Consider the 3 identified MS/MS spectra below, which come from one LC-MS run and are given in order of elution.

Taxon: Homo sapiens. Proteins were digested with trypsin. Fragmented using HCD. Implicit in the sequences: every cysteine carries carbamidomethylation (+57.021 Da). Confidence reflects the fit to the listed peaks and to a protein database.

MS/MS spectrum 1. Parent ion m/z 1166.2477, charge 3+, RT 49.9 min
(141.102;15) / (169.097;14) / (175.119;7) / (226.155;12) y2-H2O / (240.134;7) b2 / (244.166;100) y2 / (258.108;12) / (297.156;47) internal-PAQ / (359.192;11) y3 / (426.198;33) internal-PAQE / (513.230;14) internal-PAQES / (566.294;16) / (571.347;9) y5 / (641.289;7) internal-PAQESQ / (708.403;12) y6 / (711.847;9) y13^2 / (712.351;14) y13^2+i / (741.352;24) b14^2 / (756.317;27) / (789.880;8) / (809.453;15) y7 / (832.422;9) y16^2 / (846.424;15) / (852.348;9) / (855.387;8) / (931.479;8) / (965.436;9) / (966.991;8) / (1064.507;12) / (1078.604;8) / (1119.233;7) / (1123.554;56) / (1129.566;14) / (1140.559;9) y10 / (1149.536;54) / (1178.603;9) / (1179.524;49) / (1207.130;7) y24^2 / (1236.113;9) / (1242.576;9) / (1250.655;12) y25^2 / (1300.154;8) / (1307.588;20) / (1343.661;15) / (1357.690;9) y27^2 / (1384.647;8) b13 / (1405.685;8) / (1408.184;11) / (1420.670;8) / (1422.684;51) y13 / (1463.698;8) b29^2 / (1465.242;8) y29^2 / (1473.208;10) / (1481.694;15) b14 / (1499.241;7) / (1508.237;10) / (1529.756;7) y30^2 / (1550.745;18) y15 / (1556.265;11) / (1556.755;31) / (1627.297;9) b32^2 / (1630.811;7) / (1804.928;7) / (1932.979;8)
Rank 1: [+43.0058]-VPAQESQDVSGSRPAAPLIGAPANSEDTHLVDPK [0.99]

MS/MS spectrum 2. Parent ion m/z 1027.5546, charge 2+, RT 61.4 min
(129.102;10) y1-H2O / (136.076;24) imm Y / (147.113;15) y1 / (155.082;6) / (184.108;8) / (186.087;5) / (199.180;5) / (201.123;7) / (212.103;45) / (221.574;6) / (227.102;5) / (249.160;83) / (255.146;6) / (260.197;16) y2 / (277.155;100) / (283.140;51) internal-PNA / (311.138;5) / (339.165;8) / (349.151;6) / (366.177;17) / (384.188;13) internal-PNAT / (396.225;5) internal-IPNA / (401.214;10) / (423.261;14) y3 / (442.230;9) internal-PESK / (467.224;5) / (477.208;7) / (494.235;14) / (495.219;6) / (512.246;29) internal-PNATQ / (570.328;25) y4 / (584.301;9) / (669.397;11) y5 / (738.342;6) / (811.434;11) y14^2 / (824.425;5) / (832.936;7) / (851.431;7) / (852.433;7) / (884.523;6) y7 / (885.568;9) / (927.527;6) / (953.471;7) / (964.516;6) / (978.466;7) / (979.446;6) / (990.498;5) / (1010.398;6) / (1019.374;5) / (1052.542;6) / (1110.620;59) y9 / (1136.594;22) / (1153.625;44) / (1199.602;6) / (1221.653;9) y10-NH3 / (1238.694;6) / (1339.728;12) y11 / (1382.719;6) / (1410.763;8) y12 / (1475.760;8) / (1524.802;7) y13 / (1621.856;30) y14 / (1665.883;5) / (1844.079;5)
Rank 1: [+43.0058]-YLIPNATQPESKVFYLK [0.99]

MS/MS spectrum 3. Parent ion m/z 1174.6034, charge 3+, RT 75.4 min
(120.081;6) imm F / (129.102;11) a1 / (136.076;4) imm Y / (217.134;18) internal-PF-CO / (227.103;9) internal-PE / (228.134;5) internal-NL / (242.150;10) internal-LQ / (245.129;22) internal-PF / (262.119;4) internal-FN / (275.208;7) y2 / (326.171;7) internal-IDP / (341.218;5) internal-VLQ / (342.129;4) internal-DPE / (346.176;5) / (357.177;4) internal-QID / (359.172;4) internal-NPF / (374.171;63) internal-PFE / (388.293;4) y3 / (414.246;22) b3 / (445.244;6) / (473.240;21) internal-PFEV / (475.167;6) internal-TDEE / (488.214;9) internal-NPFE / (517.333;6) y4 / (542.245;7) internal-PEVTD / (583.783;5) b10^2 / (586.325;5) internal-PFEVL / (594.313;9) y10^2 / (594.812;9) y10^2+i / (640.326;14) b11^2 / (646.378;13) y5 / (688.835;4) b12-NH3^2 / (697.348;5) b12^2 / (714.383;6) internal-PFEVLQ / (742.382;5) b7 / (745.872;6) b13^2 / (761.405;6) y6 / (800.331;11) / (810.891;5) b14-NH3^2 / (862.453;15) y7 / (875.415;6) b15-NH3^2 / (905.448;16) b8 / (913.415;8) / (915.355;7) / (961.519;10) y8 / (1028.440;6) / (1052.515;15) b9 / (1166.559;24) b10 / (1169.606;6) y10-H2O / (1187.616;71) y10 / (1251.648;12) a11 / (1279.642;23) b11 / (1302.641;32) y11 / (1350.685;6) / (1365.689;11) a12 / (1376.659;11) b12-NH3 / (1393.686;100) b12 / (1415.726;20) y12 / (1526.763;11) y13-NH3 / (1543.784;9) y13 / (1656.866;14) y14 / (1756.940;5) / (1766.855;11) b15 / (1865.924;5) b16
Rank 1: [+43.0058]-LTRPGSSYFNLNPFEVLQIDPEVTDEEIKK [0.99]